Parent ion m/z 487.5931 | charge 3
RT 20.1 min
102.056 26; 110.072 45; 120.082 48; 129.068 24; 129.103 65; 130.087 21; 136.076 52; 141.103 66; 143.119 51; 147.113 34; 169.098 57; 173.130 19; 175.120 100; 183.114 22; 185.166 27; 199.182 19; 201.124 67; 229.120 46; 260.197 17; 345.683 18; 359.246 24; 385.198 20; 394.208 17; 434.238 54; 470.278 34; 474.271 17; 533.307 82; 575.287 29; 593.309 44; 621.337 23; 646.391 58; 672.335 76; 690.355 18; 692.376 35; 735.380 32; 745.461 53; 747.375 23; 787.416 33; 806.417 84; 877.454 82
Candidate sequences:
1. GIH(cam)VEVPPAEAER: outside chance, 25%
2. (cam)-GIHVEVPPAEAER: outside chance, 10%
3. none of these: favoured, 65%
Precursor neutral mass: 1459.757 Da
Labelled peaks for the leading candidate:
102.056 26 = E immonium; 110.072 45 = H immonium; 120.082 48 = ?; 129.068 24 = ?; 129.103 65 = ?; 130.087 21 = ?; 136.076 52 = ?; 141.103 66 = ?; 143.119 51 = a2; 147.113 34 = ?; 169.098 57 = ?; 173.130 19 = ?; 175.120 100 = y1; 183.114 22 = ?; 185.166 27 = ?; 199.182 19 = ?; 201.124 67 = ?; 229.120 46 = ?; 260.197 17 = ?; 345.683 18 = ?; 359.246 24 = ?; 385.198 20 = y7^2+; 394.208 17 = ?; 434.238 54 = ?; 470.278 34 = ?; 474.271 17 = ?; 533.307 82 = ?; 575.287 29 = y5; 593.309 44 = b5; 621.337 23 = ?; 646.391 58 = ?; 672.335 76 = y6; 690.355 18 = ?; 692.376 35 = b6; 735.380 32 = ?; 745.461 53 = ?; 747.375 23 = ?; 787.416 33 = ?; 806.417 84 = ?; 877.454 82 = ?

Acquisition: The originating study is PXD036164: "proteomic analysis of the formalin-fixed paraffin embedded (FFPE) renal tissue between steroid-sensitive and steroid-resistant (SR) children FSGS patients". Species of origin: Homo sapiens. Sample conditions: material: kidney biopsy, formalin-fixed paraffin-embedded; clinical group: focal segmental glomerulosclerosis (children). Protease used: trypsin. Fragmentation by HCD; spectra measured on Q Exactive HF.